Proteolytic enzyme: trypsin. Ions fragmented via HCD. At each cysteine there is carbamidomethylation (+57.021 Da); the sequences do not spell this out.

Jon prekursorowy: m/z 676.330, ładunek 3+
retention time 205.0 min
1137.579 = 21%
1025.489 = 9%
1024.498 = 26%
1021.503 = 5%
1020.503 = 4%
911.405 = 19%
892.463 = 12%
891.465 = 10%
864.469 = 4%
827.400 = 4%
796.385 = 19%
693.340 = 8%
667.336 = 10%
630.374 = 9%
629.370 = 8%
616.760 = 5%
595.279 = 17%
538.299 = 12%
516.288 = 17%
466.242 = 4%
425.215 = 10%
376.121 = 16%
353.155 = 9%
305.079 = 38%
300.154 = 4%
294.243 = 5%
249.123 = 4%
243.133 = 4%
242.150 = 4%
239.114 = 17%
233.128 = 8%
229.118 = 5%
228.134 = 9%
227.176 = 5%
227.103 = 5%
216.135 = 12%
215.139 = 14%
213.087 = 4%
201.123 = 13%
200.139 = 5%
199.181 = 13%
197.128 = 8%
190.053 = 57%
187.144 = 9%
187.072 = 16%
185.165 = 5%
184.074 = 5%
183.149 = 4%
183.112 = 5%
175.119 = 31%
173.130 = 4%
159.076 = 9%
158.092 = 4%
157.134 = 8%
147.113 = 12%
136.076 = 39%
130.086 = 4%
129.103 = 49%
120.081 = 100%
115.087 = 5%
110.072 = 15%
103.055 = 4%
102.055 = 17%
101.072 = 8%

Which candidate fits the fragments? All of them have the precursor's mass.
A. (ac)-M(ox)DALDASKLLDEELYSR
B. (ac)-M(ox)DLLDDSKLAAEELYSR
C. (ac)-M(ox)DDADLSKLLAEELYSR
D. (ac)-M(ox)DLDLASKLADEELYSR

Choice A, (ac)-M(ox)DALDASKLLDEELYSR. Matches among the b and y ions: 11 for A, 7 for B, 7 for C and 8 for D.

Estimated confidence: 90%
Fragment ions: 175.119: y1, 425.215: y3, 538.299: y4, 667.336: y5, 796.385: y6, 911.405: y7, 1024.498: y8, 1137.579: y9, 190.053: b1, 305.079: b2, 376.121: b3, 158.092: y1-NH3, 300.154: int. DAL, 102.055: imm. E, 136.076: imm. Y